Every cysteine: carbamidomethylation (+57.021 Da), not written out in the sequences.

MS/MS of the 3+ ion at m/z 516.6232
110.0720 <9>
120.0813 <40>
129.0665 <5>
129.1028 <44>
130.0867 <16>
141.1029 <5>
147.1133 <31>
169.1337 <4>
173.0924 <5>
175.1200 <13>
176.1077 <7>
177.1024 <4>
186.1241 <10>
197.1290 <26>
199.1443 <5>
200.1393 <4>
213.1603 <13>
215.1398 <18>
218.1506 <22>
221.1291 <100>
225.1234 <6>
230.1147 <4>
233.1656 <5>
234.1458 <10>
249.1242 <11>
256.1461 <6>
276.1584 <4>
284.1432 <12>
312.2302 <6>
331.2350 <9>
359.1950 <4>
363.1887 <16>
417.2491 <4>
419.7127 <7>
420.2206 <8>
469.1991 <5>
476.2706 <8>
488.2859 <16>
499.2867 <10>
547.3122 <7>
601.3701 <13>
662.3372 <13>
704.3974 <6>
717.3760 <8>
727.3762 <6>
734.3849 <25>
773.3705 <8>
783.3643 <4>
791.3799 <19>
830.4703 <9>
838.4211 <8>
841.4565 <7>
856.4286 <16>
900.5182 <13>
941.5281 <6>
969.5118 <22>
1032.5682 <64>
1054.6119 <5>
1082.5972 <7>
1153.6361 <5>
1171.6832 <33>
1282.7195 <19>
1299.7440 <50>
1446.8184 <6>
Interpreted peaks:
147.1133 y1+
218.1506 y2+
331.2350 y3+
1171.6832 y11+
1299.7440 y12+
1446.8184 y13+
249.1242 b2+
129.1028 y1-H2O+
130.0867 y1-NH3+
200.1393 y2-H2O+
1282.7195 y12-NH3+
221.1291 a2+
120.0813 Imm-F
ID: TFQGNRPTTTILAK
Probability: 90%
Alternatives: none
Mass error: +0.7 ppm
Matched intensity: 42%
Precursor neutral mass: 1546.848 Da
Order not shown by the fragments: G4-I11

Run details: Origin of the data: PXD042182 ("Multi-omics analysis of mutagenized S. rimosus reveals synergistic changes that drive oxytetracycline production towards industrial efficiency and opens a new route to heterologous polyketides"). Species: Streptomyces rimosus subsp. rimosus. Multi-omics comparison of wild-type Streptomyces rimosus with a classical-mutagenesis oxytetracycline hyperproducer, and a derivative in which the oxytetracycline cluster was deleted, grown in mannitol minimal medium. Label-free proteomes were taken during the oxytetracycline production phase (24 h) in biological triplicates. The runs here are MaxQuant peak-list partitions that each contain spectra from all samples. Recorded for this sample: material: cells. Digestion: trypsin. Measured on Q Exactive HF. Charge deconvolution was applied to those fragments whose charge was readable.